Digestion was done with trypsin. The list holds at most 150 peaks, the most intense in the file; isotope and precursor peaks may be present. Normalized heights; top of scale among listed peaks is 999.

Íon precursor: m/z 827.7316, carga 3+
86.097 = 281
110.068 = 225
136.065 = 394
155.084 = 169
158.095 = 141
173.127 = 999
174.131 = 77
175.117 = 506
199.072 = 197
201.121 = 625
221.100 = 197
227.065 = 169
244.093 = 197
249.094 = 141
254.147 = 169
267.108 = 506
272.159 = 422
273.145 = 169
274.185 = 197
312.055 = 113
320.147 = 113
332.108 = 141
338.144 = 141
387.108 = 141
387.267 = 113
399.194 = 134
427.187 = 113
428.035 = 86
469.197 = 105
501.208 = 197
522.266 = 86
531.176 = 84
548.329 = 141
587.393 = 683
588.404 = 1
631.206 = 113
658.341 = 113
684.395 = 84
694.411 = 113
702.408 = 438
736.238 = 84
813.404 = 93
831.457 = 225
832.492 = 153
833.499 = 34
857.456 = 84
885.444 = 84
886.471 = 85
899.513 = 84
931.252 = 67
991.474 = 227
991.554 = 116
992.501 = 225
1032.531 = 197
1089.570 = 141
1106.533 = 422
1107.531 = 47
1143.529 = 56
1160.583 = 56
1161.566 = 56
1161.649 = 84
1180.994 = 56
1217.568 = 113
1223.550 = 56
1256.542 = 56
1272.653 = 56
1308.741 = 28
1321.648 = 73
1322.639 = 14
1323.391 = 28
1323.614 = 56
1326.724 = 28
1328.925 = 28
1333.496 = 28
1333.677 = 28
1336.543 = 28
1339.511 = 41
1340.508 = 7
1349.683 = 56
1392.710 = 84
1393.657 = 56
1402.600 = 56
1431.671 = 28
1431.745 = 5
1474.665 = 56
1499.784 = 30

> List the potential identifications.
SLALAEHYFGASQDC[Carbamidomethyl]EDSILVR
Assignment confidence: secure, 99%

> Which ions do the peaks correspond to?
86.097: imm L/I
158.095: y1-NH3
173.127: a2
174.131: a2 iso1
175.117: y1
201.121: b2
244.093: int. QD
249.094: int. EH-H2O
254.147: b3-H2O
267.108: int. EH
272.159: b3
274.185: y2
332.108: int. EDS
338.144: int. AEH
387.267: y3
501.208: int. AEHY
587.393: y5
588.404: y5 iso1
684.395: y6-H2O
702.408: y6
831.457: y7
857.456: a8
885.444: b8
991.474: y8
1032.531: b9
1089.570: b10
1106.533: y9
1107.531: y9 iso1
1160.583: b11
1217.568: y10-NH3
1321.648: y11
1322.639: y11 iso1
1431.671: y13-H2O

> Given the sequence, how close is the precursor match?
From the calculated m/z, 827.7287, an error of +3.5 ppm follows.

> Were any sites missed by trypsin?
No site was missed.

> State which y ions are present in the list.
y1, y2, y3, y5, y6, y7, y8, y9 and y11.